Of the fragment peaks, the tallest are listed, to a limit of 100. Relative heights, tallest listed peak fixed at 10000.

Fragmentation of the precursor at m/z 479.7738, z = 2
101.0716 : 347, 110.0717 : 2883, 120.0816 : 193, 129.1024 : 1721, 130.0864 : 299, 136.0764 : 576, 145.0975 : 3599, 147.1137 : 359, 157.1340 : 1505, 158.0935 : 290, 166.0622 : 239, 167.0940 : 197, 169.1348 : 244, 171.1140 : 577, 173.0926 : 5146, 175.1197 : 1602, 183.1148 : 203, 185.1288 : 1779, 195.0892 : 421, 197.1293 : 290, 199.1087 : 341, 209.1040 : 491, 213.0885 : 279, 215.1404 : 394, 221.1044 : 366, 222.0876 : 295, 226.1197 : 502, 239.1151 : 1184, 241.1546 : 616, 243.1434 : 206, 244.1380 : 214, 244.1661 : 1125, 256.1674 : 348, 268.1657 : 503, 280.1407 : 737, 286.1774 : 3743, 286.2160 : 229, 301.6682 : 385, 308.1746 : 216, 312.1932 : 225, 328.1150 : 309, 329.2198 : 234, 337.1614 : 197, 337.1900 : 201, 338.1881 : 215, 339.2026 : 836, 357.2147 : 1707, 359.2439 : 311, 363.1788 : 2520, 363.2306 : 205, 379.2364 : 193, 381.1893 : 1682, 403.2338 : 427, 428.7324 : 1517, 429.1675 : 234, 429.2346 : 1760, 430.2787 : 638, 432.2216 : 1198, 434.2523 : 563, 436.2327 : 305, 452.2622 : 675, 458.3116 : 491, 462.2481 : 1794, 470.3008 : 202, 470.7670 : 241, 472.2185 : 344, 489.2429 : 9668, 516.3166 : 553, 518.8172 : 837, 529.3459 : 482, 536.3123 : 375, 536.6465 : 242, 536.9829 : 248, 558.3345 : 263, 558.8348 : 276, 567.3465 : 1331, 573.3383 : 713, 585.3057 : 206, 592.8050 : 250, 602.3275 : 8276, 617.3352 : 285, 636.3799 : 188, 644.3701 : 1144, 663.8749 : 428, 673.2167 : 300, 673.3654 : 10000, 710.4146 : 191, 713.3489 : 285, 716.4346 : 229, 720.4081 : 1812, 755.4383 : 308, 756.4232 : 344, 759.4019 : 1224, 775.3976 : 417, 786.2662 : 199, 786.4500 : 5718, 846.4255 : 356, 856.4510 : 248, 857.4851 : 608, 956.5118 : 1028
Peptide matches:
* TALALGGAER 99%
PTMs: none | Elemental formula: C40H71N13O14 | Theoretical neutral mass: 957.5243 Da | Precursor error: +9.1 ppm | Cleavages seen: 7 of 9 | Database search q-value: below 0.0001 | Neutral mass: 957.533 Da
Peak assignments:
145.0975,a2
157.1340,internal-AL-CO
158.0935,y1-NH3
171.1140,internal-LG
173.0926,b2
175.1197,y1
185.1288,internal-AL
256.1674,internal-ALA
268.1657,b3-H2O
286.1774,b3
301.6682,y6++
329.2198,a4
337.1900,y7++
339.2026,b4-H2O
357.2147,b4
432.2216,y4
470.3008,b5
470.7670,prec-H2O++
472.2185,y5-NH3
489.2429,y5
585.3057,y6-NH3
602.3275,y6
673.3654,y7
786.4500,y8
857.4851,y9
Probably mixed in: TPDDVAALR, 2+, precursor 479.26. Ions: b2 199.1087, y3 359.2439, y4 430.2787, y5 529.3459, y7 759.4019, y8 856.4510

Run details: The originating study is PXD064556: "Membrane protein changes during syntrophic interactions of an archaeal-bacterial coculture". Species in the dataset: Nitratidesulfovibrio vulgaris str. Hildenborough and Methanococcus maripaludis S2. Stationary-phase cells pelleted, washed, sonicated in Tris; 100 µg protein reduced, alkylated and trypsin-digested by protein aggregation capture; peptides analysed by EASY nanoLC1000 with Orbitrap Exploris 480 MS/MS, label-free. Sample conditions: material: whole cells; medium: CCMA medium, anaerobic, 37 °C; time: stationary phase. The digestion used trypsin. Run on Orbitrap Exploris 480, fragmented with HCD.